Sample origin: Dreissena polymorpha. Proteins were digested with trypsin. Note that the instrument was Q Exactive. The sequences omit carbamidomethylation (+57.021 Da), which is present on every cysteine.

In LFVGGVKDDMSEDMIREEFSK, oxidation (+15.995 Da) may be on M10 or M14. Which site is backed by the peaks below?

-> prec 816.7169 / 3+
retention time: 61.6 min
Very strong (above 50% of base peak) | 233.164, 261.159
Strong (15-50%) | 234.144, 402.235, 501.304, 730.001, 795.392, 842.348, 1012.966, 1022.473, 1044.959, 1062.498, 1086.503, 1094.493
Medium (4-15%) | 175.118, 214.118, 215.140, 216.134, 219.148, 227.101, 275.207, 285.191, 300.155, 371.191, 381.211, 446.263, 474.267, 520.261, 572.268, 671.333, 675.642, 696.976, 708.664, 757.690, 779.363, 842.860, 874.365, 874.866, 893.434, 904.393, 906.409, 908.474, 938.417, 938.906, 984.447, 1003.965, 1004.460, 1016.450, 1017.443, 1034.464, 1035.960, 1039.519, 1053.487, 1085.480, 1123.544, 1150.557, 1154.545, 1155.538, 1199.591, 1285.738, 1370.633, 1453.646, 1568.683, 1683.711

The signal assigned to y8²⁺ at 520.261, y8 at 1039.519 and y9 at 1154.545 is compatible with M10 and not with M14. The answer is M10, corresponding to LFVGGVKDDM(+15.99)SEDMIREEFSK.

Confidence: very strong, 99%
Assigned peaks:
- 214.12: int VGG
- 216.13: y2-H2O
- 233.16: a2
- 234.14: y2
- 261.16: b2
- 285.19: int GVK
- 381.21: y3
- 474.27: b5
- 520.26: y8²⁺
- 696.98: y18³⁺
- 730.00: y19³⁺
- 795.39: y6
- 874.37: y14²⁺
- 874.87: y14²⁺ isotope
- 906.41: y15-CH4SO²⁺
- 908.47: y7
- 938.42: y15²⁺
- 984.45: y17-CH4SO²⁺
- 1012.97: y18-CH4SO²⁺
- 1016.45: y17²⁺
- 1034.46: b18²⁺
- 1035.96: y18-H2O²⁺
- 1039.52: y8
- 1044.96: y18²⁺
- 1062.50: y19-CH4SO²⁺
- 1085.48: y19-H2O²⁺
- 1094.49: y19²⁺
- 1154.55: y9
- 1155.54: y9 isotope
- 1370.63: y11
- 1453.65: y12-CH4SO
- 1568.68: y13-CH4SO
- 1683.71: y14-CH4SO